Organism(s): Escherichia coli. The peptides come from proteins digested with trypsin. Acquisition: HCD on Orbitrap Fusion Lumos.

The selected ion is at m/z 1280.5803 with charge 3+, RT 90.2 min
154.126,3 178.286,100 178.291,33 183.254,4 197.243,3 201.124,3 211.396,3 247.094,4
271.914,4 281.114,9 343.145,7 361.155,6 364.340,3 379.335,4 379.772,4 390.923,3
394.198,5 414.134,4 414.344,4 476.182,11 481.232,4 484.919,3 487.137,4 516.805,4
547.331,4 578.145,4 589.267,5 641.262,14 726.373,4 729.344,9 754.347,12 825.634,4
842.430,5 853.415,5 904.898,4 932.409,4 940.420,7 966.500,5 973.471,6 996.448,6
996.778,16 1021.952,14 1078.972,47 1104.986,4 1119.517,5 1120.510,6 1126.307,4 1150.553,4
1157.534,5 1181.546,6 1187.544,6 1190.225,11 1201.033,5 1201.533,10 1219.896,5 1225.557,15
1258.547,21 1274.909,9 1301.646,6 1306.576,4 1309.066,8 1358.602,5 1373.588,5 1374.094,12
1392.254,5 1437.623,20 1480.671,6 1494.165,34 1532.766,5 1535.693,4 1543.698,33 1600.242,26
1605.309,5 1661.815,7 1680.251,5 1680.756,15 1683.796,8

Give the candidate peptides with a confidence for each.
FALFDDERYAEAQHDAYNPFDTEQLVIC[Carbamidomethyl]SLDF
Estimated probability: 99%
Alternatives: none

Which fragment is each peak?
281.11 = y2 | 394.20 = y3 | 481.23 = y4 | 641.26 = y5 | 754.35 = y6 | 853.42 = y7 | 966.50 = y8 | 1683.80 = y14 | 1157.53 = b9 | 904.90 = b15(2+) | 940.42 = b16(2+) | 1021.95 = b17(2+) | 1078.97 = b18(2+) | 1201.03 = b20(2+) | 1258.55 = b21(2+) | 1309.07 = b22(2+) | 1373.59 = b23(2+) | 1437.62 = b24(2+) | 1494.17 = b25(2+) | 1543.70 = b26(2+) | 1600.24 = b27(2+) | 1680.25 = b28(2+) | 1274.91 = p-17(3+) | 201.12 = int SL | 343.15 = int IC[Carbamidomethyl]S-18 | 361.16 = int IC[Carbamidomethyl]S | 476.18 = int C[Carbamidomethyl]SLD | 1201.53 = b20(2+) 13C | 1374.09 = b23(2+) 13C | 1680.76 = b28(2+) 13C

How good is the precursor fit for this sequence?
m/z (calc) = 1280.5772; error = +2.4 ppm.

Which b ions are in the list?
b9, b15, b16, b17, b18, b20, b21, b22, b23, b24, b25, b26, b27 and b28.

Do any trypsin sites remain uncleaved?
Yes, 1: after R8.

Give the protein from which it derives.
RNA polymerase-associated protein RapA (rapA, P60241), residues 227 to 258.